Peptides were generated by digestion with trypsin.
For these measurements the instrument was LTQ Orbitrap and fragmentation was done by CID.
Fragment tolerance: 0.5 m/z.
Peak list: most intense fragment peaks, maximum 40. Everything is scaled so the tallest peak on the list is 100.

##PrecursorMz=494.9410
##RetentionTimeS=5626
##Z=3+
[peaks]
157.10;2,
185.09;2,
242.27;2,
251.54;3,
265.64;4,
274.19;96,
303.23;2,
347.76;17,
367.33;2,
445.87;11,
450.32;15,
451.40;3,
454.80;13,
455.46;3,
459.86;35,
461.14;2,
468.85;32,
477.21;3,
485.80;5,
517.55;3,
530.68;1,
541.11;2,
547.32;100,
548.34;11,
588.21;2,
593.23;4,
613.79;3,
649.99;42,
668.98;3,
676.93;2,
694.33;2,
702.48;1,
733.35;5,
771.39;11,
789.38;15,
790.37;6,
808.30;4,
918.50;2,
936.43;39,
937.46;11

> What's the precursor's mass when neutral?
1481.801 Da, the result of (m/z minus 1.00728) times 3.

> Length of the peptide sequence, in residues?
A total of 12 residues.

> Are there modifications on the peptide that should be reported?
The answer is no.

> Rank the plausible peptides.
ALLKEFSFPFRQ
Estimated confidence: 0.99
Other candidates: none

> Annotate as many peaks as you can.
157.10 -> a2; 185.09 -> b2; 274.19 -> y4^2; 303.23 -> y2; 347.76 -> y5^2; 450.32 -> y3; 451.40 -> y3 iso1; 459.86 -> b8-18^2; 468.85 -> b8^2; 517.55 -> b9^2; 547.32 -> y4; 548.34 -> y4 iso1; 593.23 -> y9^2; 649.99 -> y10^2; 668.98 -> b11^2; 694.33 -> y5; 702.48 -> b6; 771.39 -> b7-18; 789.38 -> b7; 790.37 -> b7 iso1; 936.43 -> b8; 937.46 -> b8 iso1